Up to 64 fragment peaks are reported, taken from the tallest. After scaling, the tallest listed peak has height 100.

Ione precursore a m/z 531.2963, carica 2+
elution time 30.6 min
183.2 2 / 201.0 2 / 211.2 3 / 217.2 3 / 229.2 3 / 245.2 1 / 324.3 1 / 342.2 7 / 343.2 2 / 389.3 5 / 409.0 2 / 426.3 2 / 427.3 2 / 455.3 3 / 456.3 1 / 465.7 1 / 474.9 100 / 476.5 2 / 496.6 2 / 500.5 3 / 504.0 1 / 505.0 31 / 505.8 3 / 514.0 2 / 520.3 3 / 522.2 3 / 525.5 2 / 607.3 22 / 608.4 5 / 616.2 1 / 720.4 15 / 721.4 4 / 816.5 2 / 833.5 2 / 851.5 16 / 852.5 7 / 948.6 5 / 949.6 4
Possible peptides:
- IPMISMITR	very strong, 99%
Elemental formula: C46H84N12O12S2
Share of listed intensity explained: 74%
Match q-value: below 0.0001
Source protein: Glycogen synthase (glgA, A0AAC9QTK7)
Organism: Eubacterium limosum
Measured neutral mass: 1060.578 Da
Order not shown by the fragments: I7-R9
What each peak is:
| m/z | ion |
|---|---|
| 183.2 | a(2) |
| 211.2 | b(2) |
| 324.3 | b(3)-H2O |
| 342.2 | b(3) |
| 389.3 | y(3) |
| 426.3 | y(7)^2 |
| 427.3 | a(4) |
| 455.3 | b(4) |
| 474.9 | y(8)^2 |
| 520.3 | y(4) |
| 607.3 | y(5) |
| 608.4 | y(5)+i |
| 720.4 | y(6) |
| 721.4 | y(6)+i |
| 833.5 | y(7)-H2O |
| 851.5 | y(7) |
| 852.5 | y(7)+i |
| 948.6 | y(8) |

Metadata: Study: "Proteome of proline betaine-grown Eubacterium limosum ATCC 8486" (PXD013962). Sample from Eubacterium limosum. Conditions of this sample: strain: ATCC 8486; material: cells; medium: defined medium with 50 mM proline betaine; treatment: growth substrate proline betaine. Digested with trypsin. Spectra from Orbitrap Fusion. Low-resolution MS/MS; allow 0.5 m/z on fragment masses.